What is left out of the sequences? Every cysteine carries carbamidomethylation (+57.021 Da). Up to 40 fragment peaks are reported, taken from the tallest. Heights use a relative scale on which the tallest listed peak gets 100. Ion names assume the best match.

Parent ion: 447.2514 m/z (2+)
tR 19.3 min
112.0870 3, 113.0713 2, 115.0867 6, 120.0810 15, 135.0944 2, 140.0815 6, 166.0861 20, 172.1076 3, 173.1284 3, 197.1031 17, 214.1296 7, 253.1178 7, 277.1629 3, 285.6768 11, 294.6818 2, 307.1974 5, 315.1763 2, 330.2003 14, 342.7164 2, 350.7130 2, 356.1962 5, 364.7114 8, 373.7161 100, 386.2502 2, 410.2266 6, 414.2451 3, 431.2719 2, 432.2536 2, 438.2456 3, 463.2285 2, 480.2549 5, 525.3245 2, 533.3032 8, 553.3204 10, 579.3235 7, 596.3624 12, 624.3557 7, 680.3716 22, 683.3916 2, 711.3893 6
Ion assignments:
166.0861 → y_1
253.1178 → y_2
480.2549 → y_4
579.3235 → y_5
680.3716 → y_6
214.1296 → b_2
315.1763 → b_3
414.2451 → b_4
285.6768 → b_5 2+
364.7114 → b_7 2+
463.2285 → y_4-NH3
410.2266 → y_7-NH3 2+
197.1031 → b_2-NH3
553.3204 → b_5-NH3
277.1629 → b_5-NH3 2+
624.3557 → b_6-NH3
711.3893 → b_7-NH3
356.1962 → b_7-NH3 2+
386.2502 → a_4
438.2456 → prec-H2O 2+
112.0870 → imm R-NH3
120.0810 → imm F
Proposed peptide: GRTVRASF
Estimated confidence: 99%
Precursor mass error: +0.4 ppm
Intensity explained: 49%
Backbone bonds with an ion: 6 of 7
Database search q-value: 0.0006

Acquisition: The biological source of the sample is Mus musculus. Recorded for this sample: fraction: SAX fraction pH 11. Proteins were subjected to digestion with trypsin. MS/MS fragmentation: HCD.